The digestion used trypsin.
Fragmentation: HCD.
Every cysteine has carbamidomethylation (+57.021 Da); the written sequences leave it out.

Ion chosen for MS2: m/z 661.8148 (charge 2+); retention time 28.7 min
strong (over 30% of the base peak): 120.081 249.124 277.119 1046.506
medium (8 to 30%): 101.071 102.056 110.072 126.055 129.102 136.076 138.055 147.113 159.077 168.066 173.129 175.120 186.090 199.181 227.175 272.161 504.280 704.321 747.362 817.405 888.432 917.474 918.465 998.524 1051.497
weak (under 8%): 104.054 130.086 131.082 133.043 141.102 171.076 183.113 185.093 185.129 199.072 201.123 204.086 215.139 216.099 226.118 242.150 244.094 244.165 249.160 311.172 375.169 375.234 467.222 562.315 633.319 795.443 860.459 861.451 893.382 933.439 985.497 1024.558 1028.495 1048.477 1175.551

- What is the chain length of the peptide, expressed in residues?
  11 residues long.

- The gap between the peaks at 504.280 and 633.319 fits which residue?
  The gap equals 129.039 and corresponds to glutamate (E), which has a residue mass of 129.043.

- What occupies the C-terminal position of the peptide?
  Arginine, symbol R.

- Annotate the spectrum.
  - y1, 175.120
- y3, 375.234
- y4, 504.280
- y5, 633.319
- y6, 747.362
- y7, 860.459
- y8, 917.474
- y9, 1046.506
- y10, 1175.551
- b2, 277.119
- y9-H2O, 1028.495
- a2, 249.124
- internal-TV-CO, 173.129
- internal-TV-H2O, 183.113
- internal-TV, 201.123
- internal-NE-CO, 216.099
- internal-NE, 244.094
- imm E, 102.056
- imm F, 120.081

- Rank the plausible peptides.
  FEEGLNEETVR [99%]